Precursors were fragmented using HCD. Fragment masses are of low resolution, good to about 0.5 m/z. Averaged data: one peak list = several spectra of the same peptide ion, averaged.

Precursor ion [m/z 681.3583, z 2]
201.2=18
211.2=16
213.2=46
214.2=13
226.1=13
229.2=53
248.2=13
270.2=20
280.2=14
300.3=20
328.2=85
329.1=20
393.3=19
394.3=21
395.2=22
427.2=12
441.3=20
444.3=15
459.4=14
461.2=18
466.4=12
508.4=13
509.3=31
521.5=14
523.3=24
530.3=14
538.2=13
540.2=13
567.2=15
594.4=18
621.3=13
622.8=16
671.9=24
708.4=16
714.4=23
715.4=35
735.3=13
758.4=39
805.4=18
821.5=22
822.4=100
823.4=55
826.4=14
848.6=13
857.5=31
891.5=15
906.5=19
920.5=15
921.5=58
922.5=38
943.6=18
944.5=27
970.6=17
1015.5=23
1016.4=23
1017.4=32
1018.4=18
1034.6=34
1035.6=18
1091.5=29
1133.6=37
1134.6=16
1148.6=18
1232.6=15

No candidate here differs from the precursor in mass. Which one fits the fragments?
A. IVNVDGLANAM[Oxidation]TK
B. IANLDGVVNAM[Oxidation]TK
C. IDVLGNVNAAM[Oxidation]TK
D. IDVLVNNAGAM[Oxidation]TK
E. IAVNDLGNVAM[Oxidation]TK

Answer: D, IDVLVNNAGAM[Oxidation]TK. Matches among the b and y ions: 6 for A, 3 for B, 11 for C, 16 for D and 4 for E.

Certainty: high
Ions assigned: 248.2 -> y2+; 395.2 -> y3+; 523.3 -> y5+; 594.4 -> y6+; 708.4 -> y7+; 822.4 -> y8+; 921.5 -> y9+; 1034.6 -> y10+; 1133.6 -> y11+; 229.2 -> b2+; 328.2 -> b3+; 441.3 -> b4+; 805.4 -> y8-NH3+; 211.2 -> b2-H2O+; 821.5 -> b8-H2O+; 201.2 -> a2+; 300.3 -> a3+; 823.4 -> y8+ isotope; 922.5 -> y9+ isotope; 1035.6 -> y10+ isotope; 1134.6 -> y11+ isotope